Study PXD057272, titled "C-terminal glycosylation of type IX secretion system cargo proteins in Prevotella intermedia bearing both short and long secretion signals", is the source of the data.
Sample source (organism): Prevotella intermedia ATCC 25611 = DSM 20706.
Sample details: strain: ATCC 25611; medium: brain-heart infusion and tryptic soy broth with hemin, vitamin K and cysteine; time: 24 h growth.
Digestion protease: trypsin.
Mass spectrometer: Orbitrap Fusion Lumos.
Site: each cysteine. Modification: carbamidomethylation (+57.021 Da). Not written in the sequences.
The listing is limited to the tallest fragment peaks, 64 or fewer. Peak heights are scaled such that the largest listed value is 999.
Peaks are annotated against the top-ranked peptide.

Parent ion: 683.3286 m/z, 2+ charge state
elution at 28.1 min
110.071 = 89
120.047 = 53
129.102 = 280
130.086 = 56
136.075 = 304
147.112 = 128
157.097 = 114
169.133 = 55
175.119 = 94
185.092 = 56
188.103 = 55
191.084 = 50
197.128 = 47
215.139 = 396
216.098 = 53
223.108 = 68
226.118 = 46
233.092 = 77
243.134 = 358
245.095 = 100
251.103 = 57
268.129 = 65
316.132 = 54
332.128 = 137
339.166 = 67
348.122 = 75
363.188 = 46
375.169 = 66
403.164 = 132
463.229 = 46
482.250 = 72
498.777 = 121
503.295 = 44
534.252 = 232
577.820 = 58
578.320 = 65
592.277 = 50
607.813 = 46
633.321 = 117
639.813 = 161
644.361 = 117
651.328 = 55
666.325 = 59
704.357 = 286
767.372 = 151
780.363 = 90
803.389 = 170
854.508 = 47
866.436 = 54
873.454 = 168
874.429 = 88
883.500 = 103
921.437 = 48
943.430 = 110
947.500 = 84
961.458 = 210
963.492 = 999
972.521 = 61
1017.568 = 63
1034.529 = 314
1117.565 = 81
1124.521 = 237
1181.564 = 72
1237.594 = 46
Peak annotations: 157.097 a2, 175.119 y1, 185.092 b2, 268.129 b3-64, 316.132 internal PM(+15.99)A, 332.128 b3, 339.166 b4-64, 375.169 a4, 403.164 b4, 482.250 y9(2+), 503.295 y5, 607.813 y12-64(2+), 639.813 y12(2+), 651.328 precursor-64(2+), 666.325 y6, 767.372 y7, 866.436 y8, 963.492 y9, 1034.529 y10, 1117.565 y11-64, 1181.564 y11
Putative peptide: SPM(+15.99)APVTM(+31.99)GLASR
Estimated confidence: probable, 90%
PTMs: oxidation on M3 and dioxidation on M8
Bond coverage: 9 of 12
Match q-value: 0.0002
Order not fixed by the main ion series: G9-S12